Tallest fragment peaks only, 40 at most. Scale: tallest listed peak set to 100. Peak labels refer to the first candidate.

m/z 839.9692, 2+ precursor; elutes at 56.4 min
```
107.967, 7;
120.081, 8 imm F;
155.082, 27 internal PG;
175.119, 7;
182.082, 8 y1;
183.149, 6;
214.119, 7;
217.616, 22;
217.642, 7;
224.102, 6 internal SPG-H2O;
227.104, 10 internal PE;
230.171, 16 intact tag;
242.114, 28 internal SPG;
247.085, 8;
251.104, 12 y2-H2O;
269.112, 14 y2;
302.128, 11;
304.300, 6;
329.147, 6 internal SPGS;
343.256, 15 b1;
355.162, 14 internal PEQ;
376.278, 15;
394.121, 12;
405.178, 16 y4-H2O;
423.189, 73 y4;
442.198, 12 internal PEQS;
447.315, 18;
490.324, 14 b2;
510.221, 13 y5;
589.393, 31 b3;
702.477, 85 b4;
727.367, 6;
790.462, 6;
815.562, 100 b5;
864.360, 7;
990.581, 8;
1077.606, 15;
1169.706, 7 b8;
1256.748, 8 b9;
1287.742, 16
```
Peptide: [+229.1629]-LFVLLPEQSPGSY
Certainty: very strong
Runners-up: nothing close
Elemental formula: C77[13C]4H124N15[15N]O22
Share of listed intensity explained: 74%
Bonds covered: 9 of 12
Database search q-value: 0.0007
Source protein: Ubiquitin carboxyl-terminal hydrolase 47 (Usp47, A0A8I6A571)
Organism: Rattus norvegicus

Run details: Material from Rattus norvegicus was analysed. Experimental condition: material: adenohypophysis; multiplexed conditions: negative control and GnRH (gonadorelin) treated. The protein sample was treated with trypsin for digestion. MS/MS on Q Exactive HF, fragmentation by HCD.